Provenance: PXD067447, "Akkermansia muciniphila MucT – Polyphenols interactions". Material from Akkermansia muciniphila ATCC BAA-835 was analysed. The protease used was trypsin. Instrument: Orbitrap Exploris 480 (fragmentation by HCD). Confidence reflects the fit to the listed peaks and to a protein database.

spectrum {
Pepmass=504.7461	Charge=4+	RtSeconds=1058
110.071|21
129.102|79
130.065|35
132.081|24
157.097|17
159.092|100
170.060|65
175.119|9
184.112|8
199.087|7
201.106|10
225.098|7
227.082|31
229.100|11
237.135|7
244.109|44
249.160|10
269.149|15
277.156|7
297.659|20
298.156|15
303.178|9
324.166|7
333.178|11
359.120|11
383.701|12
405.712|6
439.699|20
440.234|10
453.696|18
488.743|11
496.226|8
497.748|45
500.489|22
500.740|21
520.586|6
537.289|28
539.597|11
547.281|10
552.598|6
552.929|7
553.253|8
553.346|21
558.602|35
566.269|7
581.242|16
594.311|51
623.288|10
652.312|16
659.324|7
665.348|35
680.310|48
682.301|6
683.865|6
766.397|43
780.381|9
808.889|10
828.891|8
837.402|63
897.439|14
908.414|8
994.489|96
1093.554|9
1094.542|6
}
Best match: WGVGGGGQSHVPMTAGPHQR, probability 0.99
Mods: none | Precursor error: +0.4 ppm | Bond coverage: 15 of 19 | Protein match: Sulfatase (Amuc_0451, B2UNH7) | Residues: 148-167 | Protein's organism: Akkermansia muciniphila
Assignments: 175.119 -> y(1) | 303.178 -> y(2) | 440.234 -> y(3) | 537.289 -> y(4) | 269.149 -> y(4)^2 | 594.311 -> y(5) | 297.659 -> y(5)^2 | 665.348 -> y(6) | 333.178 -> y(6)^2 | 766.397 -> y(7) | 383.701 -> y(7)^2 | 897.439 -> y(8) | 994.489 -> y(9) | 497.748 -> y(9)^2 | 1093.554 -> y(10) | 547.281 -> y(10)^2 | 659.324 -> y(12)^2 | 780.381 -> y(15)^2 | 520.586 -> y(15)^3 | 808.889 -> y(16)^2 | 539.597 -> y(16)^3 | 837.402 -> y(17)^2 | 558.602 -> y(17)^3 | 244.109 -> b(2) | 488.743 -> y(9)-H2O^2 | 828.891 -> y(17)-NH3^2 | 496.226 -> b(6)-H2O | 553.253 -> b(7)-H2O | 682.301 -> b(8)-NH3 | 453.696 -> b(10)-NH3^2 | 500.489 -> prec-NH3^4 | 129.102 -> internal GV-CO | 157.097 -> internal GV | 201.106 -> internal PM-CO | 225.098 -> internal SH | 229.100 -> internal PM | 237.135 -> internal HV | 324.166 -> internal SHV | 110.071 -> imm H | 159.092 -> imm W | 500.740 -> prec-NH3^4 M+1